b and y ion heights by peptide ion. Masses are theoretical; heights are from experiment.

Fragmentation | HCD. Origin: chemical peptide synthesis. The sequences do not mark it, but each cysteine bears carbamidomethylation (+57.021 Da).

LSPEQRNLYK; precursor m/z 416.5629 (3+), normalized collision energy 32
<pre>
147.113		398 y1
201.123		344 b2
310.176		271 y2
411.235		184 y6^2
413.214		43 b7^2
423.260		26 y3
475.756		214 y7^2
524.283		1000 y8^2
537.303		13 y4
567.799		345 y9^2
821.463		197 y6
825.421		136 b7
950.505		240 y7
</pre>

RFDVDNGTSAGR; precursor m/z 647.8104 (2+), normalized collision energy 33
<pre>
175.119		285 y1
304.177		33 b2
419.204		641 b3
518.272		95 b4
548.279		56 y6
633.299		857 b5
662.322		1000 y7
777.349		175 y8
804.363		57 b7
876.417		586 y9
905.411		108 b8
991.444		187 y10
992.443		114 b9
1063.480		55 b10
1120.502		118 b11
1138.512		319 y11
</pre>

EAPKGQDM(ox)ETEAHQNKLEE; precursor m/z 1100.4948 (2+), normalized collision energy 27
<pre>
201.087		13 b2
426.235		22 b4
483.256		19 b5
518.282		77 y4
611.315		40 b6
632.325		96 y5
726.342		131 b7
760.384		72 y6
841.857		11 b15^2
873.377		8 b8
887.881		49 y15^2
897.442		135 y7
905.905		172 b16^2
951.929		14 y16^2
962.447		231 b17^2
968.480		287 y8
1000.455		1000 y17^2
1002.420		29 b9
1026.968		325 b18^2
1035.974		182 y18^2
1097.522		41 y9
1103.467		34 b10
1198.570		44 y10
1232.510		32 b11
1303.547		31 b12
1327.612		18 y11
1440.606		29 b13
1474.648		61 y12
1568.665		13 b14
1589.675		16 y13
1682.708		14 b15
1774.755		50 y15
</pre>

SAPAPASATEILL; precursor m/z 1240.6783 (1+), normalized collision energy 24
<pre>
256.129		13 b3
327.166		31 b4
358.270		3 y3
424.219		39 b5
495.256		81 b6
582.288		57 b7
588.360		5 y5
653.325		163 b8
659.397		8 y6
746.429		43 y7
754.373		115 b9
883.416		354 b10
914.519		473 y9
985.556		15 y10
996.500		1000 b11
1082.609		629 y11
1109.584		653 b12
1153.646		8 y12
</pre>

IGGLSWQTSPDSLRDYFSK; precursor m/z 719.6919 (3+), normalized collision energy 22
<pre>
147.113		30 y1
171.113		110 b2
228.134		235 b3
234.145		18 y2
341.218		209 b4
428.250		113 b5
508.264		67 y8^2
544.277		40 y4
614.304		139 y10^2
657.820		189 y11^2
708.344		539 y12^2
742.388		67 b7
772.373		461 y13^2
807.400		35 b15^2
843.436		23 b8
865.413		536 y14^2
908.929		1000 y15^2
930.468		22 b9
965.471		63 y16^2
993.981		205 y17^2
1015.521		20 y8
1022.492		460 y18^2
</pre>

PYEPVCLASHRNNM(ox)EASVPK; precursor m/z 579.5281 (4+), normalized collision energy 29
<pre>
147.113		191 y1
244.166		999 y2
261.123		455 b2
390.166		519 b3
462.558		109 y12^3
486.237		130 y13^3
487.219		194 b4
501.303		45 y5
523.932		102 y14^3
562.589		74 b14^3
577.275		202 y15^3
581.288		109 y10^2
586.287		340 b5
605.603		104 b15^3
610.298		87 y16^3
629.282		156 b16^3
630.346		52 y6
642.649		1000 y17^3
649.817		273 y11^2
685.663		537 y18^3
693.333		635 y12^2
728.852		674 y13^2
740.018		304 y19^3
746.318		268 b6
777.381		129 y7
785.394		361 y14^2
859.402		73 b7
865.409		262 y15^2
963.470		186 y17^2
986.936		86 b17^2
</pre>

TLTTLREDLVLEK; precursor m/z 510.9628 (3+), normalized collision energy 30
<pre>
147.113		95 y1
215.139		108 b2
276.155		58 y2
316.187		7 b3
389.239		56 y3
488.308		9 y4
501.285		7 y8^2
557.827		22 y9^2
601.392		23 y5
608.351		92 y10^2
628.366		8 b11^2
658.875		1000 y11^2
715.417		71 y12^2
</pre>

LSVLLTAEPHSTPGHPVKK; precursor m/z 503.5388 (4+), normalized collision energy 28
<pre>
147.113		69 y1
201.123		302 b2
275.208		27 y2
300.192		253 b3
363.205		15 y10^3
381.735		25 y7^2
395.556		90 y11^3
413.276		102 b4
438.570		26 y12^3
462.249		91 y13^3
471.329		125 y4
475.775		18 y9^2
495.932		404 y14^3
533.626		469 y15^3
544.304		38 y10^2
571.321		105 y16^3
592.830		431 y11^2
604.344		37 y17^3
657.352		75 y12^2
692.870		350 y13^2
743.394		1000 y14^2
762.462		46 y7
799.936		636 y15^2
856.478		224 y16^2
950.542		18 y9
1184.653		21 y11
</pre>

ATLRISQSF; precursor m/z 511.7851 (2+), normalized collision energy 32
<pre>
166.086		1000 y1
173.092		167 b2
221.642		7 b4^2
253.118		616 y2
278.184		7 b5^2
321.700		20 b6^2
381.177		21 y3
385.730		20 b7^2
429.246		38 b8^2
442.277		309 b4
555.361		170 b5
642.393		338 b6
737.394		107 y6
770.452		877 b7
850.478		272 y7
857.484		426 b8
951.526		49 y8
</pre>

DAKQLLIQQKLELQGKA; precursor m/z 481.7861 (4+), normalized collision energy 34
<pre>
187.071		193 b2
218.150		382 y2
275.171		373 y3
315.166		195 b3
403.230		154 y4
427.263		107 b11^3
443.225		287 b4
443.771		102 y8^2
456.945		344 y12^3
516.314		190 y5
556.309		1000 b5
571.830		154 y10^2
628.372		534 y11^2
645.357		236 y6
669.393		549 b6
758.441		191 y7
886.536		151 y8
</pre>